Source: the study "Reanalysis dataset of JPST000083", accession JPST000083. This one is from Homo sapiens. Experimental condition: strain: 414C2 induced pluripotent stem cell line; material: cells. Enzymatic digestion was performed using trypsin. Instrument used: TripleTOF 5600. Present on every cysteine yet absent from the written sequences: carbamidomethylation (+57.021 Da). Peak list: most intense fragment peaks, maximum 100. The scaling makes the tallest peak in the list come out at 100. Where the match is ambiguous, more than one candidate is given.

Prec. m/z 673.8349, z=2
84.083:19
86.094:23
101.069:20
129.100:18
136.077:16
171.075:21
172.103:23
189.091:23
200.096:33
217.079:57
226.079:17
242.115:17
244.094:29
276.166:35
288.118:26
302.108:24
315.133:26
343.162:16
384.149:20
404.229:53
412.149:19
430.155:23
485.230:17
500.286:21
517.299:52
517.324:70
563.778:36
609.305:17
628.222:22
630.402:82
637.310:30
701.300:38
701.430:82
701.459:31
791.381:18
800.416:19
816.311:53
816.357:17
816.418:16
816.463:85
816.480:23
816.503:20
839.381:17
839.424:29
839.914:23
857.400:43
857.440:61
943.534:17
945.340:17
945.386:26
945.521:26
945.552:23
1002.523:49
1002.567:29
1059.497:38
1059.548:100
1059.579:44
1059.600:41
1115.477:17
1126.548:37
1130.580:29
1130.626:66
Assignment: TDAGGEDAILQTR
Confidence: very high
Chemical formula: C54H91N17O23
Calculated monoisotopic mass: 1345.6474 Da
Bonds covered: 9 of 12
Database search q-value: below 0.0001
Protein: Ubiquitin-like-conjugating enzyme ATG3 (ATG3, Q9NT62)
Neutral mass: 1345.655 Da
Residues the ladder does not order: T1-D2, G5-E6, T12-R13
Explained peaks: 276.166 y2, 404.229 y3, 517.299 y4, 630.402 y5, 701.430 y6, 816.463 y7, 1002.523 y9, 1059.548 y10, 1130.580 y11, 217.079 b2, 288.118 b3, 500.286 y4-NH3, 384.149 b5-H2O, 628.222 b7-H2O, 244.094 internal DAG, 315.133 internal AGGE, 86.094 immonium L/I